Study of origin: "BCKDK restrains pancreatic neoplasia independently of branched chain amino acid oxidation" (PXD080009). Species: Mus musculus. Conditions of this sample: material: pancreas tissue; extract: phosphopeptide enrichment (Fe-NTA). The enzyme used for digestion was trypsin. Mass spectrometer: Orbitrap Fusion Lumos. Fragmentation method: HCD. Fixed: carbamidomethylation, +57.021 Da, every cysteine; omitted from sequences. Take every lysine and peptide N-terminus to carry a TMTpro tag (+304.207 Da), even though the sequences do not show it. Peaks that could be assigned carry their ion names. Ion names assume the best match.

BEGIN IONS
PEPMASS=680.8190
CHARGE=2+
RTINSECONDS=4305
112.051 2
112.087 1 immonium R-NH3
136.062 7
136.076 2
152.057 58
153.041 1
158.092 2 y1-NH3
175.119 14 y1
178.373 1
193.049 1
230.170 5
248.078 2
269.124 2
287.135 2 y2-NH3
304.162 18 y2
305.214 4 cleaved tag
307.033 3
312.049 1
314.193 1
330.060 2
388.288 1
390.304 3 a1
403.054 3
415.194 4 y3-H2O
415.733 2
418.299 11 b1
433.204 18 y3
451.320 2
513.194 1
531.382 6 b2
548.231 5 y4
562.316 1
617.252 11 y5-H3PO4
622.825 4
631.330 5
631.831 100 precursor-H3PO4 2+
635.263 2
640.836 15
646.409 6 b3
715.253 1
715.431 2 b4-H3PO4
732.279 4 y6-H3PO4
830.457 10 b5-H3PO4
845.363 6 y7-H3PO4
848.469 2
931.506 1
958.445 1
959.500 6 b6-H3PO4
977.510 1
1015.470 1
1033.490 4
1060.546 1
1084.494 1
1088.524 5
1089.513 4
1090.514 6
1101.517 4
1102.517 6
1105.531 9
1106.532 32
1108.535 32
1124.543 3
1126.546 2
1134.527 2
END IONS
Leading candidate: LLDS[Phospho]DEER, 0.99
Mods: phosphorylation on S4
Molecular formula: C47[13C]7H91N12[15N]2O24P
Monoisotopic mass: 1359.6244 Da
Intensity explained: 49%
Bond coverage: 7 of 7
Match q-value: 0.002
Observed mass: 1359.623 Da
Order not shown by the fragments: none